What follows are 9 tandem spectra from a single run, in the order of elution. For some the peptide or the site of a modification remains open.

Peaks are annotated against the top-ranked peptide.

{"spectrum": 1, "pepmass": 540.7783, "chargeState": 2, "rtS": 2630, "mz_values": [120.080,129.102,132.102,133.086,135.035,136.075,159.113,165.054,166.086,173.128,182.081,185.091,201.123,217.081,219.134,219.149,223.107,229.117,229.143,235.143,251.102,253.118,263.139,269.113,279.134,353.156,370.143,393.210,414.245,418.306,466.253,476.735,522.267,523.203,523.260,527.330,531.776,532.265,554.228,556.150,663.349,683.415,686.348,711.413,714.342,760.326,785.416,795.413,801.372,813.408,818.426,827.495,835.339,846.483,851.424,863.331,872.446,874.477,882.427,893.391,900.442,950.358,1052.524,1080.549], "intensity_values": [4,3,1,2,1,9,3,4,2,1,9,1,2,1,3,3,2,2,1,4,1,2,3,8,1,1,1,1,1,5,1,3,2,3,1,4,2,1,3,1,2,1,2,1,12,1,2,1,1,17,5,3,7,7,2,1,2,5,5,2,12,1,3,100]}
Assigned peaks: 1080.549 parent | 136.075 Y immonium | 846.483 a7 | 874.477 b7 | 527.330 b4 | 554.228 y5 | 531.776 parent-H2O++ | 532.265 parent-NH3++ | 711.413 b6 | 466.253 b8++ | 414.245 b3 | 683.415 a6 | 370.143 y3 | 795.413 y7
Rank 1: REKLPSYGM (90%)
Precursor mass error: -1.2 ppm | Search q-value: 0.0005

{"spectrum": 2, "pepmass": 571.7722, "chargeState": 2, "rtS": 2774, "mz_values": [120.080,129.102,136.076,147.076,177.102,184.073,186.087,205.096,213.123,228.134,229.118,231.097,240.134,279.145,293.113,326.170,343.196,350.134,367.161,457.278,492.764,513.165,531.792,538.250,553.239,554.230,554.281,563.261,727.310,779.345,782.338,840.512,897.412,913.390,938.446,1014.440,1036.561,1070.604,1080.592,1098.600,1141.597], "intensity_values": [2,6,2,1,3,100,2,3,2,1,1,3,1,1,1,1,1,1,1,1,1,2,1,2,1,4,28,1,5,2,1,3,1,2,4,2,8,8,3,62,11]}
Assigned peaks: 727.310 y6 | 938.446 b8 | 205.096 y1 | 213.123 b2-NH3 | 1014.440 y8 | 913.390 y7 | 563.261 parent-NH3++
Rank 1: KTWPSSHNW (90%)
Precursor mass error: -0.6 ppm | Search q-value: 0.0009

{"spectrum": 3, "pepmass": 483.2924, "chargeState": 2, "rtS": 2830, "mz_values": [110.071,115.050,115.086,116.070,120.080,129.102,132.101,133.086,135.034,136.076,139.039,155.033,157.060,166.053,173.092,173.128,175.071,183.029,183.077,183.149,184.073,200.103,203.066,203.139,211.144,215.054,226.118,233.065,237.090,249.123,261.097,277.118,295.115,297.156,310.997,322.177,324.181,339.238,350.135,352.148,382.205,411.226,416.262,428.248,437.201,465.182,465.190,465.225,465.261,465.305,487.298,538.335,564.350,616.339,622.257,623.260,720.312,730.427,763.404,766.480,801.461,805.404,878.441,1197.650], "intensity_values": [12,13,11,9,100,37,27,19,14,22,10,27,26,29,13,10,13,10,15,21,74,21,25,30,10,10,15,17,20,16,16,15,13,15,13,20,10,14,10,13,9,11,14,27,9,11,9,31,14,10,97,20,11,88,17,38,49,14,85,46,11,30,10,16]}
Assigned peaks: 766.480 y7 | 203.139 y2 | 428.248 y4 | 132.101 y1 | 200.103 b2 | 538.335 b5 | 183.077 b2-NH3 | 411.226 y4-NH3
Rank 1: AQKPLPQAL (60%) / AQPLKPQIA (30%)
The fragments do not clearly separate these candidates.

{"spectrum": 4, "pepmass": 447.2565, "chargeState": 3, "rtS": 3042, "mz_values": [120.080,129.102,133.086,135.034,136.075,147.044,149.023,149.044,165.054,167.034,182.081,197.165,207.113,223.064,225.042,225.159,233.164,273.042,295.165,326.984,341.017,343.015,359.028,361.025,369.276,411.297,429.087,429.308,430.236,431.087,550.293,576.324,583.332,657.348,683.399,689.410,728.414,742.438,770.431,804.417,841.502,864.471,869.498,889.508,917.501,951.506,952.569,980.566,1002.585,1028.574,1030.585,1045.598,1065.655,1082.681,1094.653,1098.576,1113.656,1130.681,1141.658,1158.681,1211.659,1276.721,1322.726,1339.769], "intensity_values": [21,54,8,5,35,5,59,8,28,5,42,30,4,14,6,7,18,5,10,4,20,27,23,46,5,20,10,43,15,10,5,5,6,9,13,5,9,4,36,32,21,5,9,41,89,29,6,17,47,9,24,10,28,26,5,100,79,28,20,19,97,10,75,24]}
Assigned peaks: 1098.576 y9 | 1211.659 y10 | 182.081 y1 | 136.075 Y immonium | 951.506 y8 | 1130.681 a10 | 120.080 F immonium | 1141.658 b10-NH3 | 1158.681 b10 | 1045.598 b9 | 295.165 y2 | 1028.574 b9-NH3 | 225.159 b2-NH3 | 864.471 y7 | 689.410 b6
Rank 1: KIFSGRKPMLY (99%)
Precursor mass error: -0.4 ppm | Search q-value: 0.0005

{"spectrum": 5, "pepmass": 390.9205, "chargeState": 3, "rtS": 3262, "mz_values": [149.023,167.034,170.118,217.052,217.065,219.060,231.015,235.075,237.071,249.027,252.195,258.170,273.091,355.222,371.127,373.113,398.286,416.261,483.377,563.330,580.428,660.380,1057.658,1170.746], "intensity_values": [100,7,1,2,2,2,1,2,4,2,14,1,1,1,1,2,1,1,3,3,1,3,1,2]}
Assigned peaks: 563.330 y4 | 660.380 y5 | 1170.746 parent | 398.286 b3 | 1057.658 y8 | 416.261 y3
Rank 1: IRKLPFQRL (80%) / LRKLPFQRL (10%)
I/L variants: identical fragment masses.

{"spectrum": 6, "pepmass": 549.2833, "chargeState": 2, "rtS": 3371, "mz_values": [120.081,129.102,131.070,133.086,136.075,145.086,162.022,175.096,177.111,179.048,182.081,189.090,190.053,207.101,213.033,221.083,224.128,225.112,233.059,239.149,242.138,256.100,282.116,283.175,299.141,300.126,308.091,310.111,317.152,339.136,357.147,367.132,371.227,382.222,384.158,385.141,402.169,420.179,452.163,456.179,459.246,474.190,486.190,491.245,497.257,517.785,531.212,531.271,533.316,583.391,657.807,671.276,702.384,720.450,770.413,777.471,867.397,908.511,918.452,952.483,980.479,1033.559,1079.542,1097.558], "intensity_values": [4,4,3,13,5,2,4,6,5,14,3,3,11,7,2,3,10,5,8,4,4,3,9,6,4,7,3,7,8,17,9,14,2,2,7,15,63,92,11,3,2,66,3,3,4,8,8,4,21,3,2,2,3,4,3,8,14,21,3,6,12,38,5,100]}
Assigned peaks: 1097.558 parent | 908.511 y8 | 867.397 b7 | 980.479 b8 | 190.053 b1 | 777.471 y7 | 952.483 a8 | 720.450 y6 | 583.391 y5 | 671.276 b5
Rank 1: (ac)-M(ox)MGHRPVLV (90%)
Precursor mass error: -0.1 ppm | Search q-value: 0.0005

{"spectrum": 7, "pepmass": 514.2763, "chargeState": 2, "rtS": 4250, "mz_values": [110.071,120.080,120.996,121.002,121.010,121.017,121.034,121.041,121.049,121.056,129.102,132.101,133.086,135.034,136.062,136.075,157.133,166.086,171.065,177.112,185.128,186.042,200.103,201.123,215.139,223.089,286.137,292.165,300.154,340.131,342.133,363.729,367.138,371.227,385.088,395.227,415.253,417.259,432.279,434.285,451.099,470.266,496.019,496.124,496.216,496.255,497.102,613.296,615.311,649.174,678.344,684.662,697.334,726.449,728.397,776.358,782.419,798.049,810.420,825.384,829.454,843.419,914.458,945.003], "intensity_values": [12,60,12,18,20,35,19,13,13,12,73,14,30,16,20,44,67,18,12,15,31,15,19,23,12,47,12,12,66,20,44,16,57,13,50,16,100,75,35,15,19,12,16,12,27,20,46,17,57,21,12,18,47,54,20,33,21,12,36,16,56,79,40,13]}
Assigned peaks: 843.419 y7 | 157.133 a2 | 300.154 b3 | 120.080 F immonium | 615.311 y5 | 136.075 Y immonium | 914.458 y8 | 185.128 b2 | 728.397 y6 | 166.086 y1 | 395.227 y3 | 286.137 int(DIG)
Rank 1: LADIGYKTF (99%)
Precursor mass error: -0.5 ppm | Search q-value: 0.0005

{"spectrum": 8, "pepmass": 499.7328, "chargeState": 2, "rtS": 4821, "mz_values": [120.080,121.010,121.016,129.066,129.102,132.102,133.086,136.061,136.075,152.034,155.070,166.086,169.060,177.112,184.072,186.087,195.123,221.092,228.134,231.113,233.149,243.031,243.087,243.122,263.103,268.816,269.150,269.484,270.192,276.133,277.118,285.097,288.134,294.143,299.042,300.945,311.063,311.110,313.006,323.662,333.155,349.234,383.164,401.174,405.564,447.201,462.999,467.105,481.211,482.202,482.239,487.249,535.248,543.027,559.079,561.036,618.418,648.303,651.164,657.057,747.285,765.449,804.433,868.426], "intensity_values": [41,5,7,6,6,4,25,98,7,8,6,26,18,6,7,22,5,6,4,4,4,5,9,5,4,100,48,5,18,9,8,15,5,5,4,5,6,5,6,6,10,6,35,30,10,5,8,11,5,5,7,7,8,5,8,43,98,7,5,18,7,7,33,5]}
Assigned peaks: 120.080 F immonium | 166.086 y1 | 186.087 b2 | 169.060 b2-NH3 | 333.155 b3 | 276.133 y2-H2O | 277.118 y2-NH3 | 648.303 y6-H2O | 294.143 y2
Rank 1: GQFASDVQF (90%)
Precursor mass error: +0.5 ppm | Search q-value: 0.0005

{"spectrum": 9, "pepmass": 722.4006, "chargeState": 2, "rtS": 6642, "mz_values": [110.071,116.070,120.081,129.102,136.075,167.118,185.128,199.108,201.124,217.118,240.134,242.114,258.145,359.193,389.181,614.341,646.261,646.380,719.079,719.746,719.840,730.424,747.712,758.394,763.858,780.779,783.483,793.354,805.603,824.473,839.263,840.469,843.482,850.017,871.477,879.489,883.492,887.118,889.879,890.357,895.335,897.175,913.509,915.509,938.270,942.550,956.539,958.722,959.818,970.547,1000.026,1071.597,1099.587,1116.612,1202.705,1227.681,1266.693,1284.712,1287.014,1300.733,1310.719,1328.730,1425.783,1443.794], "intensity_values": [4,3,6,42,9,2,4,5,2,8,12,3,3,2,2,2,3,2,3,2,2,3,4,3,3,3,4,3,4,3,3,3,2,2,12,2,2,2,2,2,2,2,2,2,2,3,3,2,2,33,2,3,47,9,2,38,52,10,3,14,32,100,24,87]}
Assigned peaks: 1328.730 b11 | 1443.794 parent | 1099.587 b9 | 1227.681 b10 | 970.547 b8 | 1310.719 b11-H2O | 1300.733 a11 | 240.134 int(EK-H2O) | 871.477 b7 | 217.118 y2 | 120.081 F immonium | 199.108 y2-H2O | 942.550 a8 | 758.394 b6 | 116.070 y1 | 1071.597 a9 | 258.145 int(EK) | 242.114 b2 | 843.482 a7 | 389.181 b3 | 359.193 int(EKT) | 614.341 b10++
Rank 1: (ac)-AQFVRNLVEKTP (99%)
Precursor mass error: -1.0 ppm | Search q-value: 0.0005

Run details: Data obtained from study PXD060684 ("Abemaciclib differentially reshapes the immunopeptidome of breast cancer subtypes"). In terms of species, the sample is from Homo sapiens. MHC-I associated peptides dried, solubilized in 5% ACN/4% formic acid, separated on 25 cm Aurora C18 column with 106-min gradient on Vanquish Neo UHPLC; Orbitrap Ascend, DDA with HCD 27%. Sample details: strain: CAMA-1; material: cell line; health: breast adenocarcinoma (HR+); treatment: abemaciclib. These peptides were analyzed without prior protease digestion. Instrument for these spectra: LTQ FT.